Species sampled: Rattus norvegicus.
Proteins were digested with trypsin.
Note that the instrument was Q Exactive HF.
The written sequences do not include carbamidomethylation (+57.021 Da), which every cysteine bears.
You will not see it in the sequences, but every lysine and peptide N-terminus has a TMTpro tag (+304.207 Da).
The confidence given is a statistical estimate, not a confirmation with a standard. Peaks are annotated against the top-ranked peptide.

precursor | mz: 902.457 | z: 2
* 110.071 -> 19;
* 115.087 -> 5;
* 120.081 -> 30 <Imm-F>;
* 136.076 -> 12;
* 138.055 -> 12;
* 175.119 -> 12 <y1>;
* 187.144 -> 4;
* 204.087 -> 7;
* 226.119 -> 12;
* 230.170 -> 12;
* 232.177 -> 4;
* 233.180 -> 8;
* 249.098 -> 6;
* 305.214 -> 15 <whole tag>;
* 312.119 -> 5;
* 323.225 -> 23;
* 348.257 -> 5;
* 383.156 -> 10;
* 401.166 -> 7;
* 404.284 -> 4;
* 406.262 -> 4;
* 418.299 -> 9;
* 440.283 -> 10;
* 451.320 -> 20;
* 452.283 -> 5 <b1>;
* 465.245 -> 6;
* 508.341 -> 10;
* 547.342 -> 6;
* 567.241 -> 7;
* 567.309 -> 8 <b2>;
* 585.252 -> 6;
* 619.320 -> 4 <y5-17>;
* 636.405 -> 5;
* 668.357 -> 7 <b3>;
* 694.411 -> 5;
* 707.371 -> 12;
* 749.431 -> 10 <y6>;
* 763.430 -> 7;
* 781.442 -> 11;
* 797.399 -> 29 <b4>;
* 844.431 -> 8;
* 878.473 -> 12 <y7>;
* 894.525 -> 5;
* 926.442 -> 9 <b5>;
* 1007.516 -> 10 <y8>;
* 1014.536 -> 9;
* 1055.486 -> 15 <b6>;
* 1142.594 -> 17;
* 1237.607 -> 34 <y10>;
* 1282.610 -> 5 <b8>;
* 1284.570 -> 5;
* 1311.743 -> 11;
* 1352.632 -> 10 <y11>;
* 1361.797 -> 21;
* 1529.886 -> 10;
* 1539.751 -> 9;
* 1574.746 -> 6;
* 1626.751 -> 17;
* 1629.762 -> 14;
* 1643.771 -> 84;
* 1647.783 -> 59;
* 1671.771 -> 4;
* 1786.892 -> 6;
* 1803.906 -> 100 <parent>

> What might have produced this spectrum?
FDTEEELNFLSR (confidence 99%)

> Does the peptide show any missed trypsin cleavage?
There are none.

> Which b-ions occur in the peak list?
b1, b2, b3, b4, b5, b6 and b8.